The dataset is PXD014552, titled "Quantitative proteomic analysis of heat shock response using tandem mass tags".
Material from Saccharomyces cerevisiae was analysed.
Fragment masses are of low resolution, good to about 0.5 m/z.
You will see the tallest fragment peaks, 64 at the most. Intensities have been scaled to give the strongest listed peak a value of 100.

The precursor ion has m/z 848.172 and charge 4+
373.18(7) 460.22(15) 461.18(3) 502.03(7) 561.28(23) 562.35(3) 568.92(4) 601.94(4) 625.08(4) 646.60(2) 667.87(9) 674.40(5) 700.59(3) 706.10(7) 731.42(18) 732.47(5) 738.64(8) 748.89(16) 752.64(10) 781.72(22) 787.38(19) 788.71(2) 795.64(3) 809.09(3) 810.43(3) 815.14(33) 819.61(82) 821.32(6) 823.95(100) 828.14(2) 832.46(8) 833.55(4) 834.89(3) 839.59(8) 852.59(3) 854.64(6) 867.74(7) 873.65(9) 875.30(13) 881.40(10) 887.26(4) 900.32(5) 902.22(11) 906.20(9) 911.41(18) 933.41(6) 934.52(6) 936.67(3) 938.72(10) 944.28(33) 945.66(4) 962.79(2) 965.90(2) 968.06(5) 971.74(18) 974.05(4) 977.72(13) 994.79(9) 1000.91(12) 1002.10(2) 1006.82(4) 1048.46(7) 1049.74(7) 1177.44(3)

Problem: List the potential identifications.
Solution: [+229.1629]-K[+229.1629]K[+229.1629]NESNDAEVS[+79.9663]ENEDTTGLTSPTR (95%)

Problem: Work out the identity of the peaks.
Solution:
* 373.18 = y3
* 460.22 = y4
* 561.28 = y5
* 674.40 = y6
* 731.42 = y7
* 832.46 = y8
* 933.41 = y9
* 1048.46 = y10
* 944.28 = y17++
* 752.64 = b7++
* 852.59 = b9++
* 902.22 = b10++
* 781.72 = b14+++
* 819.61 = b15+++
* 906.20 = b18+++
* 977.72 = b20+++
* 936.67 = b11-H3PO4++
* 911.41 = b19-H3PO4+++
* 823.95 = precursor-H3PO4++++
* 461.18 = y4 iso1
* 562.35 = y5 iso1
* 732.47 = y7 iso1
* 833.55 = y8 iso1

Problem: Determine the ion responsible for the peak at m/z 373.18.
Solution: That peak, m/z 373.18, is y3: the last 3 residues (PTR), charge 1+.

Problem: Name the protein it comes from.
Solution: Ubiquitin carboxyl-terminal hydrolase 2 (UBP2, Q01476), residues 897 to 920.